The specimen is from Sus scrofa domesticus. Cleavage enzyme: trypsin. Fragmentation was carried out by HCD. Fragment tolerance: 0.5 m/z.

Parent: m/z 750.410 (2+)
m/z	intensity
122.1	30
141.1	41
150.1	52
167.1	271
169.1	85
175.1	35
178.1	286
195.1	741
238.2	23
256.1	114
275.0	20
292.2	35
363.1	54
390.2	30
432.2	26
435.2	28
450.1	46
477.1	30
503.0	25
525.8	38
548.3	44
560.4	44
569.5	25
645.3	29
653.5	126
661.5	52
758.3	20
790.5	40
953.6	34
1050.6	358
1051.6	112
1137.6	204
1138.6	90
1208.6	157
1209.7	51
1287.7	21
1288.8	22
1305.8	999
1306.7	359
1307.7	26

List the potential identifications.
GHPASPYEIIFLR
Confidence: almost certain
Other candidates: none

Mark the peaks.
m/z 1305.8: y11
m/z 195.1: b2
m/z 1306.7: y11 M+1
m/z 1050.6: y8
m/z 178.1: b2-NH3
m/z 167.1: a2
m/z 1137.6: y9
m/z 1208.6: y10
m/z 653.5: y11++
m/z 1051.6: y8 M+1
m/z 1138.6: y9 M+1
m/z 363.1: b4
m/z 661.5: y5
m/z 1209.7: y10 M+1
m/z 450.1: b5
m/z 548.3: y4
m/z 560.4: y9-H2O++
m/z 790.5: y6
m/z 525.8: y8++
m/z 175.1: y1
m/z 292.2: b3
m/z 953.6: y7
m/z 435.2: y3
m/z 432.2: b5-H2O
m/z 569.5: y9++
m/z 1288.8: y11-NH3
m/z 1287.7: y11-H2O